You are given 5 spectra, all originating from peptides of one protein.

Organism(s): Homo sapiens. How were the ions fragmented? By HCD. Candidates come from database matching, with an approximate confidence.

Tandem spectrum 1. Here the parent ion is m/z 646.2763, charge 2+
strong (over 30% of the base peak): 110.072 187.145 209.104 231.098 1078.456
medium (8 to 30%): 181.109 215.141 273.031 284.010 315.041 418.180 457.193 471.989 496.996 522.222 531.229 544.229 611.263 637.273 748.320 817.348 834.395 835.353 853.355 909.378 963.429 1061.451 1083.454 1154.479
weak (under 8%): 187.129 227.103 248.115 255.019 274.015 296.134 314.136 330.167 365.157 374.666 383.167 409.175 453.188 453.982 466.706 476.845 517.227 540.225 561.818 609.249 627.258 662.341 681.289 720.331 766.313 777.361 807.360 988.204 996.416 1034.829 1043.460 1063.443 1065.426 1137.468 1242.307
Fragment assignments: 231.098 = y2, 457.193 = y4, 544.229 = y5, 681.289 = y6, 909.378 = y8, 996.416 = y9, 1083.454 = y10, 1154.479 = y11, 209.104 = b2, 296.134 = b3, 383.167 = b4, 611.263 = b6, 748.320 = b7, 374.666 = b7++, 835.353 = b8, 418.180 = b8++, 466.706 = b9++, 1061.451 = b10, 531.229 = b10++, 1065.426 = y10-H2O, 365.157 = b4-H2O, 817.348 = b8-H2O, 409.175 = b8-H2O++, 522.222 = b10-H2O++, 181.109 = a2, 720.331 = a7, 807.360 = a8, 637.273 = parent-H2O++, 227.103 = int. PE, 314.136 = int. SPE, 110.072 = imm H
Best hit: HASSPMHSPEPD
P(correct): 0.99
Another precursor seems to contribute: TIDEGDADEVTK (2+), giving 215.141 = b2, 330.167 = b3, 662.341 = y6, 777.361 = y7, 963.429 = y9, 1078.456 = y10

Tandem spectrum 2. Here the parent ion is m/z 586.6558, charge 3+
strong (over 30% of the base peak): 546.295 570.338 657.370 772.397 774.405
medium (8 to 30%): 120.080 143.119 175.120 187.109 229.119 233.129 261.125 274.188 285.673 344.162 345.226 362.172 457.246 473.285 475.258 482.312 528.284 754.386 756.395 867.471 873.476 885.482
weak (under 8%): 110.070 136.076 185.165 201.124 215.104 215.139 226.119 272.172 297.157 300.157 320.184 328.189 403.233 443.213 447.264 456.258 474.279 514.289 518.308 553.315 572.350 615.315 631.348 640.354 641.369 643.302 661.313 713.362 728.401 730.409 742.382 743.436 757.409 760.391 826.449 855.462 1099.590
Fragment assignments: 175.120 = y1, 274.188 = y2, 345.226 = y3, 473.285 = y4, 570.338 = y5, 285.673 = y5++, 657.370 = y6, 772.397 = y7, 885.482 = y8, 261.125 = b2, 362.172 = b3, 475.258 = b4, 546.295 = b5, 774.405 = b7, 873.476 = b8, 456.258 = y4-NH3, 553.315 = y5-NH3, 320.184 = y6-H2O++, 754.386 = y7-H2O, 867.471 = y8-H2O, 344.162 = b3-H2O, 457.246 = b4-H2O, 528.284 = b5-H2O, 641.369 = b6-H2O, 756.395 = b7-H2O, 855.462 = b8-H2O, 233.129 = a2, 447.264 = a4, 187.109 = int. DV-CO, 201.124 = int. ID-CO, 215.104 = int. DV, 215.139 = int. TL, 226.119 = int. PQ, 229.119 = int. ID, 297.157 = int. PQA, 300.157 = int. AID, 328.189 = int. IDV, 443.213 = int. DVLD, 136.076 = imm Y
Best hit: PYTLAIDVLDSPQAVR
P(correct): 0.99

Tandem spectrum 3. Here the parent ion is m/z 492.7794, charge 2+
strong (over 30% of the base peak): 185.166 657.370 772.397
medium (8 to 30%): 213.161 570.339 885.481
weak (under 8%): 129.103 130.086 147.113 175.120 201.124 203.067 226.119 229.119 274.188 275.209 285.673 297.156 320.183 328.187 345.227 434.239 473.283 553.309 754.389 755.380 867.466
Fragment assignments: 175.120 = y1, 274.188 = y2, 345.227 = y3, 473.283 = y4, 570.339 = y5, 285.673 = y5++, 657.370 = y6, 772.397 = y7, 885.481 = y8, 213.161 = b2, 328.187 = b3, 553.309 = y5-NH3, 320.183 = y6-H2O++, 754.389 = y7-H2O, 867.466 = y8-H2O, 434.239 = y8-H2O++, 185.166 = a2, 201.124 = int. LD-CO, 203.067 = int. DS, 226.119 = int. PQ, 229.119 = int. LD, 297.156 = int. PQA
Best hit: VLDSPQAVR
P(correct): 0.99

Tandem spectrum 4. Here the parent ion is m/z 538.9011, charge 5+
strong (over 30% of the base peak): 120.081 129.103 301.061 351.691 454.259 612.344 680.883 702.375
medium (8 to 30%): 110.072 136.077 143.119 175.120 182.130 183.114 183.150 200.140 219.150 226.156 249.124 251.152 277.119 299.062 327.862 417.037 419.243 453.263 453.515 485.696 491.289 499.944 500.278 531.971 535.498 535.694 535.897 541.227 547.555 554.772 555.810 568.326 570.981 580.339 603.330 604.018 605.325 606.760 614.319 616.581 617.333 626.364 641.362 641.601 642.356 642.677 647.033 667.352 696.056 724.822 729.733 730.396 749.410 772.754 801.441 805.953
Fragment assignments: 175.120 = y1, 491.289 = y8++, 327.862 = y8+++, 555.810 = y9++, 612.344 = y10++, 680.883 = y11++, 454.259 = y11+++, 749.410 = y12++, 499.944 = y12+++, 805.953 = y13++, 580.339 = y14+++, 604.018 = y15+++, 647.033 = y16+++, 696.056 = y17+++, 729.733 = y18+++, 772.754 = y19+++, 605.325 = b5, 535.498 = parent-NH3^5, 110.072 = imm H, 120.081 = imm F, 500.278 = y12+++ isotope, 535.694 = parent-NH3^5 isotope, 535.897 = parent-NH3^5 2nd isotope
Best hit: KVFETFEAKIHHLETRPAQRPR
P(correct): 0.99

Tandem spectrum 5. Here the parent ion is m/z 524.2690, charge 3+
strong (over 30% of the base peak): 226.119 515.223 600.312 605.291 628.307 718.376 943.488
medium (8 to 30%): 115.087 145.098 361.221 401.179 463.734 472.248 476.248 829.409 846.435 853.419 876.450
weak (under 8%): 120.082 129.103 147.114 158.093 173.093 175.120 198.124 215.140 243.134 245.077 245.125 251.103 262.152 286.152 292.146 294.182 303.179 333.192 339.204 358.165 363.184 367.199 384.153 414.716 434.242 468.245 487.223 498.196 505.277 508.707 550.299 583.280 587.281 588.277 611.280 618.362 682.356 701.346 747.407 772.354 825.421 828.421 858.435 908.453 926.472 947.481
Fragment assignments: 175.120 = y1, 262.152 = y2, 361.221 = y3, 476.248 = y4, 605.291 = y5, 718.376 = y6, 846.435 = y7, 943.488 = y8, 472.248 = y8++, 286.152 = b2, 401.179 = b3, 515.223 = b4, 628.307 = b5, 363.184 = b6++, 853.419 = b7, 158.093 = y1-NH3, 245.125 = y2-NH3, 587.281 = y5-H2O, 701.346 = y6-NH3, 828.421 = y7-H2O, 829.409 = y7-NH3, 414.716 = y7-H2O++, 463.734 = y8-NH3++, 384.153 = b3-NH3, 498.196 = b4-NH3, 611.280 = b5-NH3, 600.312 = a5, 825.421 = a7, 198.124 = int. PQ-CO, 215.140 = int. LE-CO, 226.119 = int. PQ, 243.134 = int. LE, 245.077 = int. ED, 339.204 = int. IPQ, 358.165 = int. LED, 468.245 = int. PQLE
Best hit: REDNIPQLEDVSR
P(correct): 0.99
Another precursor seems to contribute: TAEEIATWK (2+), giving 147.114 = y1, 173.093 = b2, 333.192 = y2, 434.242 = y3, 505.277 = y4, 618.362 = y5, 747.407 = y6, 876.450 = y7, 947.481 = y8

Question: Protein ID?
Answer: Tyrosine 3-monooxygenase (TH, P07101).

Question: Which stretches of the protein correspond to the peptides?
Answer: KVFETFEAKIHHLETRPAQRPR (132-153), REDNIPQLEDVSR (296-308), HASSPMHSPEPD (347-358), PYTLAIDVLDSPQAVR (492-507), VLDSPQAVR (499-507).

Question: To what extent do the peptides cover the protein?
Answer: 63 of the 528 residues, or 12%.